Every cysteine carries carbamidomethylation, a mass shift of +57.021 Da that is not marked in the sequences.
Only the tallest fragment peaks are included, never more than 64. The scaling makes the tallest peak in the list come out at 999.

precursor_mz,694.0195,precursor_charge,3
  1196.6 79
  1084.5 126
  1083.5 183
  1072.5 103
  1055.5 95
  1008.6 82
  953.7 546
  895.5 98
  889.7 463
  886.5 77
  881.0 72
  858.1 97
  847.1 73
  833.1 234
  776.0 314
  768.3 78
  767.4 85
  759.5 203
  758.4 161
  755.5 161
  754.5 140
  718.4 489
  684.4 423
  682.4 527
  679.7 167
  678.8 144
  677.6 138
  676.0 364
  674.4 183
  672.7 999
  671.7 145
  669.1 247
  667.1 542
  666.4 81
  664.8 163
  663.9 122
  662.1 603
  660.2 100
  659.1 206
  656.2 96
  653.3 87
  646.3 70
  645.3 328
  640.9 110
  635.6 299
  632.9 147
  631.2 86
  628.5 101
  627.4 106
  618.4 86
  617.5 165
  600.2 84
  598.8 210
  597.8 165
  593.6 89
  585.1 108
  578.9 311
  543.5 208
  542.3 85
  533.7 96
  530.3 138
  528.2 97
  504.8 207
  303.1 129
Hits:
1. [+43.0058]-KHADTVAELGEQIDNLQR	0.65
2. K[+43.0058]HADTVAELGEQIDNLQR	0.15
Localization is not certain.
Observed mass: 2079.037 Da
Fragment ions (top candidate):
303.1	y(2)
530.3	y(4)
645.3	y(5)
758.4	y(6)
1072.5	y(9)
895.5	b(8)
1008.6	b(9)
504.8	b(9)(2+)
533.7	b(10)(2+)
597.8	b(11)(2+)
662.1	b(12)(2+)
718.4	b(13)(2+)
776.0	b(14)(2+)
833.1	b(15)(2+)
889.7	b(16)(2+)
953.7	b(17)(2+)
627.4	y(5)-H2O
593.6	y(10)(2+) or b(16)(3+)
646.3	y(5) 13C

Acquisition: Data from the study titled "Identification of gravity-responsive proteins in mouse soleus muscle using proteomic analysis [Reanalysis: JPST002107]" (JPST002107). This one is from Mus musculus. The sample: strain: C57BL/6J; material: soleus muscle; treatment: hindlimb unloading. Enzyme: trypsin. Measured on LTQ Orbitrap Elite. Fragment tolerance: 0.5 m/z.